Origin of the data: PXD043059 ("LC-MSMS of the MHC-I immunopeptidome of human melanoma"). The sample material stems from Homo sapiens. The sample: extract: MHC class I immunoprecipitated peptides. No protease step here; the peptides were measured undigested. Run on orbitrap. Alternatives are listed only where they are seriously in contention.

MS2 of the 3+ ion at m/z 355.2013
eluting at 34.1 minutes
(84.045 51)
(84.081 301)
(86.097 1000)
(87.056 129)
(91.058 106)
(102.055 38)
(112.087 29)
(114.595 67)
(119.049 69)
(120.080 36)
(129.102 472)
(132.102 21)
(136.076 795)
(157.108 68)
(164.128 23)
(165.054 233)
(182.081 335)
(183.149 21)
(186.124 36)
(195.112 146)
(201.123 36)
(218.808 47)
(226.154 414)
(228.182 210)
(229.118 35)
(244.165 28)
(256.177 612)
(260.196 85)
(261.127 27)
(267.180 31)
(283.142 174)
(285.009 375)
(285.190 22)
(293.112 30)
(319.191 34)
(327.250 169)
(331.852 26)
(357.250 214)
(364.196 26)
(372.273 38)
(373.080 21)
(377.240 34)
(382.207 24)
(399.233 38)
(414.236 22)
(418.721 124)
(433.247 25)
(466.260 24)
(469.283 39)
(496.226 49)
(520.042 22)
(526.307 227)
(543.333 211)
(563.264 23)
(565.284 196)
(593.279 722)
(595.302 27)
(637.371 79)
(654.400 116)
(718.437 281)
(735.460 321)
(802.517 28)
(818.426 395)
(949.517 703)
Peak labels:
84.05	E-H2O immonium
84.08	K-NH3 immonium
87.06	N immonium
102.06	E immonium
112.09	R-NH3 immonium
120.08	b2-NH3++
136.08	Y immonium
182.08	y1
228.18	a2
256.18	b2
285.19	int GKV
293.11	y2-H2O
319.19	b6-NH3++
327.25	a3
377.24	b7++
399.23	int VNGK
414.24	int GKVE
433.25	b8-NH3++
469.28	b4
526.31	b5
595.30	y5
637.37	b6-NH3
654.40	b6
735.46	b7-H2O
Proposed sequence: RVVNGKVEY [99%]
Formula: C47H78N14O14 | Monoisotopic mass: 1062.5822 Da | Intensity explained: 36% | Bond coverage: 6 of 8 | Organism: Homo sapiens